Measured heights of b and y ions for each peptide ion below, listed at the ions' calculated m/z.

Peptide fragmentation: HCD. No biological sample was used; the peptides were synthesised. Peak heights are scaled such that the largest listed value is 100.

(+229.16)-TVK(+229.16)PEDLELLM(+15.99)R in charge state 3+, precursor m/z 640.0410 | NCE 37
BEGIN PEAKS
175.119=37 = y1
331.218=15 = b1
394.276=44 = b3^2
430.286=11 = b2
442.802=1 = b4^2
507.323=17 = b5^2
548.323=4 = y4
564.837=100 = b6^2
621.379=20 = b7^2
685.900=83 = b8^2
742.442=43 = b9^2
744.918=1 = y10^2
787.544=2 = b3
790.449=5 = y6
794.453=1 = y11^2
798.984=13 = b10^2
872.502=2 = b11^2
1131.571=2 = y9
1370.793=1 = b8
END PEAKS

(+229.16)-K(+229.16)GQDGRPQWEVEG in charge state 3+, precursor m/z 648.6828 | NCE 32
BEGIN PEAKS
205.082=10 = y2
294.218=14 = b1^2
304.150=6 = y3
322.728=6 = b2^2
386.758=8 = b3^2
444.271=100 = b4^2
550.832=27 = b6^2
599.359=6 = b7^2
663.388=12 = b8^2
756.428=12 = b9^2
820.949=86 = b10^2
870.483=29 = b11^2
887.535=12 = b4
1057.506=41 = y9
END PEAKS

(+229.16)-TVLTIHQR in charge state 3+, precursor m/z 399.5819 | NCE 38
BEGIN PEAKS
175.119=46 = y1
220.622=38 = y3^2
277.164=3 = y4^2
303.178=36 = y2
331.218=53 = b1
430.286=100 = b2
440.236=72 = y3
543.370=53 = b3
553.320=23 = y4
644.418=22 = b4
654.368=17 = y5
757.502=1 = b5
767.452=3 = y6
END PEAKS

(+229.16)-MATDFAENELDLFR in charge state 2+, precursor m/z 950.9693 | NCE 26
BEGIN PEAKS
361.211=33 = b1
435.271=100 = y3
648.322=100 = b4
1253.616=67 = y10
1466.667=33 = b11
END PEAKS

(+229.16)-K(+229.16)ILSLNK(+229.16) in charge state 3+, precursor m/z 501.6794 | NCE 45
BEGIN PEAKS
294.218=100 = b1^2
350.760=51 = b2^2
376.276=58 = y1
407.302=47 = b3^2
450.818=44 = b4^2
490.319=57 = y2
507.360=6 = b5^2
564.381=5 = b6^2
587.428=48 = b1
603.403=25 = y3
690.435=57 = y4
700.512=23 = b2
803.519=30 = y5
813.596=20 = b3
900.628=16 = b4
916.603=22 = y6
END PEAKS

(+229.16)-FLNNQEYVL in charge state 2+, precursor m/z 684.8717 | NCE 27
BEGIN PEAKS
132.102=2 = y1
231.170=25 = y2
377.239=5 = b1
394.234=2 = y3
490.323=9 = b2
604.366=13 = b3
718.409=13 = b4
846.467=17 = b5
975.510=100 = b6
1138.573=55 = b7
1237.641=3 = b8
END PEAKS

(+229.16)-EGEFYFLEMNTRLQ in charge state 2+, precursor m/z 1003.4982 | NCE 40
BEGIN PEAKS
147.076=22 = y1
260.160=13 = y2
359.213=63 = b1
416.234=25 = b2
545.277=91 = b3
631.352=10 = y5
692.345=81 = b4
762.393=34 = y6
855.409=100 = b5
873.922=7 = b12^2
891.435=10 = y7
1002.477=73 = b6
1004.519=16 = y8
1115.561=25 = b7
1151.588=13 = y9
1244.604=21 = b8
1314.651=14 = y10
1461.719=12 = y11
END PEAKS

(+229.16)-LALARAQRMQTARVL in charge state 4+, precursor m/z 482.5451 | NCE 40
BEGIN PEAKS
132.102=14 = y1
231.170=10 = y2
343.254=36 = b1
370.575=5 = b8^3
377.760=12 = b5^2
387.271=6 = y3
413.279=6 = b6^2
414.291=100 = b2
458.309=19 = y4
477.308=17 = b7^2
487.782=5 = y8^2
490.624=13 = b11^3
505.296=11 = y13^3
514.303=13 = b12^3
527.375=33 = b3
528.975=11 = y14^3
551.811=11 = y9^2
559.356=36 = y5
587.330=26 = y10^2
620.879=11 = b9^2
687.415=19 = y6
770.951=8 = b12^2
818.455=10 = y7
END PEAKS

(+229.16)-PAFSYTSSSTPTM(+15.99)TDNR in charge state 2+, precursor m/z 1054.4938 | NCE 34
BEGIN PEAKS
175.119=14 = y1
289.162=100 = y2
327.223=2 = b1
398.260=40 = b2
404.189=8 = y3
505.237=6 = y4
545.328=30 = b3
632.361=22 = b4
795.424=13 = b5
850.372=7 = y7
896.472=13 = b6
951.420=2 = y8
983.504=9 = b7
1038.452=2 = y9
1070.536=7 = b8
1125.484=2 = y10
1157.568=6 = b9
1212.516=2 = y11
1258.615=14 = b10
1313.564=3 = y12
1456.716=2 = b12
1476.627=1 = y13
1563.659=2 = y14
1819.826=1 = b15
END PEAKS

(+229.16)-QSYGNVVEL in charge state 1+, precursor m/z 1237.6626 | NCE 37
BEGIN PEAKS
358.229=63 = b1
445.261=48 = b2
608.324=22 = b3
665.346=27 = b4
779.389=100 = b5
878.457=29 = b6
977.525=9 = b7
1106.568=3 = b8
END PEAKS

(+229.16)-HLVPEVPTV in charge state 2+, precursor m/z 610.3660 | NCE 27
BEGIN PEAKS
219.134=6 = y2
316.187=100 = y3
367.229=2 = b1
403.242=13 = b5^2
415.255=4 = y4
452.776=11 = b6^2
480.313=6 = b2
501.303=3 = b7^2
551.827=3 = b8^2
579.382=50 = b3
641.350=8 = y6
805.477=16 = b5
904.545=79 = b6
END PEAKS